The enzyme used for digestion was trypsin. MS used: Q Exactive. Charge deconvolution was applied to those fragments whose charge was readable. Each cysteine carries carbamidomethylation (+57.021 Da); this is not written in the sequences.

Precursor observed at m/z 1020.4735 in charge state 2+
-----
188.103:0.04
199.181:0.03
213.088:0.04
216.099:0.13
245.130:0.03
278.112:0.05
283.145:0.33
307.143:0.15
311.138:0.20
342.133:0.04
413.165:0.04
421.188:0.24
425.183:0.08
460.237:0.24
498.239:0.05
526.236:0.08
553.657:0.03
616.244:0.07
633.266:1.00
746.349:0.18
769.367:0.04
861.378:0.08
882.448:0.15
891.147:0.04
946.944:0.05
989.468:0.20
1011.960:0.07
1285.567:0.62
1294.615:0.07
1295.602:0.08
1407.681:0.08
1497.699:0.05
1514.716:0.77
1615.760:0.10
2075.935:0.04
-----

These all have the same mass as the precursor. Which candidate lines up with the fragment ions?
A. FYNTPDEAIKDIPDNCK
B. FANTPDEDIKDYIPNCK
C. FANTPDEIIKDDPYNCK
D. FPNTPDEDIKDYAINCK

A: FYNTPDEAIKDIPDNCK. Matching b and y ions: 14 for A, 3 for B, 3 for C and 4 for D.

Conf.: very high, 99%
Peak labels: int(NT-CO) 188.103; int(PD) 213.088; int(NT) 216.099; int(YN) 278.112; a2 283.145; y2 307.143; b2 311.138; int(PDEA) 413.165; y3 421.188; b3 425.183; b4 526.236; y5-NH3 616.244; y5 633.266; y6 746.349; y7 861.378; y16^2+ 946.944; y8 989.468; parent-NH3^2+ 1011.960; b11 1294.615; b12 1407.681; y13-NH3 1497.699; y13 1514.716; y14 1615.760